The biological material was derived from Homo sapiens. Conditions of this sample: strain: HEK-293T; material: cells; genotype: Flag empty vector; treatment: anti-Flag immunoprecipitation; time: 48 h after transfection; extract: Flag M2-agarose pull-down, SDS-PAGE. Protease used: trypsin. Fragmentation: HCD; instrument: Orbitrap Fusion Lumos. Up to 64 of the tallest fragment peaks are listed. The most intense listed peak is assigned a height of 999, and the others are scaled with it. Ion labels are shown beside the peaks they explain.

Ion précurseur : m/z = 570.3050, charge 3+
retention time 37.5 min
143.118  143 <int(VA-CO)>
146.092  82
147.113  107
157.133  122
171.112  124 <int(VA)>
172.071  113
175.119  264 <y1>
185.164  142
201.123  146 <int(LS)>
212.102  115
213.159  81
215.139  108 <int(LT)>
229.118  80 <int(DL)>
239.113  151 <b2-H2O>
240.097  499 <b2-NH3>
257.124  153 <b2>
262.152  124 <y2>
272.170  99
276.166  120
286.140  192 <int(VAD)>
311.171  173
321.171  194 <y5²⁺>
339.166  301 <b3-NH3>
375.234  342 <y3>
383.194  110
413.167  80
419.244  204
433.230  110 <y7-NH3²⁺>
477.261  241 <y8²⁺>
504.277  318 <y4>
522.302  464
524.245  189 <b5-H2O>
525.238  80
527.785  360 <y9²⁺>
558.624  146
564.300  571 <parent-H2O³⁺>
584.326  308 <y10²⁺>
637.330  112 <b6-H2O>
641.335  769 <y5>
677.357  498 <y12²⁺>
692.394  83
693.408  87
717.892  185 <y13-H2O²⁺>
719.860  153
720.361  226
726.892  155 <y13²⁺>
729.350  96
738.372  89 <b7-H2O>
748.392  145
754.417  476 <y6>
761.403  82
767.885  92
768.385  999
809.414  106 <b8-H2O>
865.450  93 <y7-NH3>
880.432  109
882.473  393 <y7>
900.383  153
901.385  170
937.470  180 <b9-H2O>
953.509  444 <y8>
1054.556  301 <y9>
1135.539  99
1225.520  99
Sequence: QQVADLTAQLHELSR [0.99]
Mods: none; Molecular formula: C72H121N23O25; Calculated monoisotopic mass: 1707.8904 Da; Precursor mass error: +1.6 ppm; Explained intensity: 64%; Bond coverage: 12 of 14; Protein match: Disheveled-associated activator of morphogenesis 1 (DAAM1, Q9Y4D1); Location: 506-520; Protein's organism: Homo sapiens; Measured neutral mass: 1707.893 Da